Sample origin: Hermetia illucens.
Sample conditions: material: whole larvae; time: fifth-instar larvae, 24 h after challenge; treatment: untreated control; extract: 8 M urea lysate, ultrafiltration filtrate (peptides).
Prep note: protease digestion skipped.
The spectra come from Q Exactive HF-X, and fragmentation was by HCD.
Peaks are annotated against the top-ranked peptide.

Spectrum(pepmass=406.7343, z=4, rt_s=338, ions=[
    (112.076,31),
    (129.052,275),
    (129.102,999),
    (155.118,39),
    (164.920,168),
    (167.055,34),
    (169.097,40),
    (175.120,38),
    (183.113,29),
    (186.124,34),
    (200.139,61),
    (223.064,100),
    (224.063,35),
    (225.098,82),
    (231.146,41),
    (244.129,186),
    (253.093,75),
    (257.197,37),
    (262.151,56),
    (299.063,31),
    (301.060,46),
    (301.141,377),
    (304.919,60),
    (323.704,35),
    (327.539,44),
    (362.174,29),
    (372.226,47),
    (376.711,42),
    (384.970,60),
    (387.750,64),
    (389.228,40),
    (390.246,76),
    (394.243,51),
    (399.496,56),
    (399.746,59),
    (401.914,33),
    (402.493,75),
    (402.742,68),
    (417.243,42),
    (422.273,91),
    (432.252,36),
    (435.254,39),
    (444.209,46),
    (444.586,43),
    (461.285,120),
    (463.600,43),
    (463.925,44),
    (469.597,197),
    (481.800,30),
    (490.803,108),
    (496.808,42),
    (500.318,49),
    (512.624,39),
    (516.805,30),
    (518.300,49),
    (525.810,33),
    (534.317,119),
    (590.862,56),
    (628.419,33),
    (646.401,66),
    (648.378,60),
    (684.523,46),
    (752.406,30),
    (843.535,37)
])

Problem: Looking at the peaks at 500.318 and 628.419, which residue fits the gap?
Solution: The gap comes to 128.101. The residue that fits is lysine (K), residue mass 128.095.

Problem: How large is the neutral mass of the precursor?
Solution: With 1.00728 as the proton mass, (m/z − 1.00728) × 4 = 1622.908 Da.

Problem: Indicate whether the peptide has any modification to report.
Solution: None to report.

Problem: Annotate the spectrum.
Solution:
y3+	244.13
y4+	372.23
y5+	500.32
y6+	628.42
y8+	843.54
y8++	422.27
y9++	490.80
y9+++	327.54
y10++	534.32
y11++	590.86
y11+++	394.24
y12++	648.38
y14+++	518.30
b2+	200.14
b4+	444.21
y9-H2O++	481.80
y10-NH3++	525.81
b2-NH3+	183.11

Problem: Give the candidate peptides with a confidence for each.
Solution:
#1 AKEDLSHSKKKKPAG	0.99

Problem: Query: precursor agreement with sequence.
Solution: The theoretical m/z is 406.7349, which gives an error of -1.4 ppm.

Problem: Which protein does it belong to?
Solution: Uncharacterized protein (HERILL_LOCUS4622, A0A7R8UIK5), residues 430 to 444.

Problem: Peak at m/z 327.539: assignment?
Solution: The ion y9+++ accounts for m/z 327.539: the last 9 residues (HSKKKKPAG), charge 3+.

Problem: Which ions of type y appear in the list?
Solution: y3, y4, y5, y6, y8, y9, y10, y11, y12 and y14.